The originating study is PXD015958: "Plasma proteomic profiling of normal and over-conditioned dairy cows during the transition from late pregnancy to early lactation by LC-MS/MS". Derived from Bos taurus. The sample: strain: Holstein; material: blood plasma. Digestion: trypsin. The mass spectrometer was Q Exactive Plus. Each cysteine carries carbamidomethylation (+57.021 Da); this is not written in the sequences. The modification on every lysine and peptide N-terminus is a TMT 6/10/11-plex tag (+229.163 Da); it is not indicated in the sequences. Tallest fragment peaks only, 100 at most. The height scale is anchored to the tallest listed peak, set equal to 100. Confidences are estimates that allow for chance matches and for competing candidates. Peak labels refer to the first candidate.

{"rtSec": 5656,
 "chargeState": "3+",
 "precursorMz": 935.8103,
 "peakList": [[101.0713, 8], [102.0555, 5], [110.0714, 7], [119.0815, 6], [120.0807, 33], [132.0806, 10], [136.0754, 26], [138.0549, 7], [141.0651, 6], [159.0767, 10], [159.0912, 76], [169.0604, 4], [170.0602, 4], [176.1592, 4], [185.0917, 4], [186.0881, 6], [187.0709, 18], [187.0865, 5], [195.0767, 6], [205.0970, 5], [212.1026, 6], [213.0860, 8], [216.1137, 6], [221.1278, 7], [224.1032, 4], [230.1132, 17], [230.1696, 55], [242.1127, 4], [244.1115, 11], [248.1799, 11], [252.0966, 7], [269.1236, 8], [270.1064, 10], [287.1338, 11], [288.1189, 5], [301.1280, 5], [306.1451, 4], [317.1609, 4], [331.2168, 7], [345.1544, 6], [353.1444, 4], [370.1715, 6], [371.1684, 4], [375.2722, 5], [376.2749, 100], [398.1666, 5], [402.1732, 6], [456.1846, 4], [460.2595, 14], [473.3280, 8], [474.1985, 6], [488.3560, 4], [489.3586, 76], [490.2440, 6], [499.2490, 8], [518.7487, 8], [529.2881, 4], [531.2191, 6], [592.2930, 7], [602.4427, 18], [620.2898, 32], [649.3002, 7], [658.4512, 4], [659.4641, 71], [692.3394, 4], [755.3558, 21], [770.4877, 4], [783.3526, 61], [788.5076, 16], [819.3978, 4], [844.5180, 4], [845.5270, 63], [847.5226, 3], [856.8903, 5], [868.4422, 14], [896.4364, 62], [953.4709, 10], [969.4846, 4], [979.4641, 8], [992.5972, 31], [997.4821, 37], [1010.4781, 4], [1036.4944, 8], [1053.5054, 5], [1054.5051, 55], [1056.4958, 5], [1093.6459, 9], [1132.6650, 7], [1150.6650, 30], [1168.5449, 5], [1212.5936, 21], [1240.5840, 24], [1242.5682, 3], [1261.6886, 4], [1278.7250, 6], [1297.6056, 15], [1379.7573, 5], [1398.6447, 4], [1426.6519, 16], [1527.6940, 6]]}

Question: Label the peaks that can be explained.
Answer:
imm(Q): 101.0713
imm(E): 102.0555
imm(F): 120.0807
imm(Y): 136.0754
internal TG-H2O: 141.0651
internal TG: 159.0767
imm(W): 159.0912
internal GE-H2O: 169.0604
internal QG: 186.0881
internal GE: 187.0709
internal FG: 205.0970
internal TQ-H2O: 212.1026
internal TQ: 230.1132
cleaved tag: 230.1696
internal TQG-H2O: 269.1236
internal GET-H2O: 270.1064
internal TQG: 287.1338
internal GET: 288.1189
internal GWG: 301.1280
internal GTF: 306.1451
b1: 331.2168
internal TGW: 345.1544
y1: 376.2749
internal TGWG: 402.1732
b2: 460.2595
internal WGET: 474.1985
y2: 489.3586
a3: 592.2930
y3: 602.4427
b3: 620.2898
y4: 659.4641
a4: 755.3558
b4: 783.3526
y5: 788.5076
y6: 845.5270
a5: 868.4422
b5: 896.4364
a6: 969.4846
y7: 992.5972
b6: 997.4821
b7-H2O: 1036.4944
b7: 1054.5051
y8: 1093.6459
y9: 1150.6650
a8: 1212.5936
b8: 1240.5840
y10-NH3: 1261.6886
y10: 1278.7250
b9: 1297.6056
a10: 1398.6447
b10: 1426.6519
b11: 1527.6940

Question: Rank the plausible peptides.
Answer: TECYITGWGETQGTFGEGLLK (secure, 99%)

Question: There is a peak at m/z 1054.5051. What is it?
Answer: m/z 1054.5051 is assigned as b7, that is, the first 7 residues (TECYITG), charge 1+.

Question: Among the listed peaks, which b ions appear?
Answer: b1, b2, b3, b4, b5, b6, b7, b8, b9, b10 and b11.

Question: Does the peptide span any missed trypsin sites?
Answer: Missed sites: 0.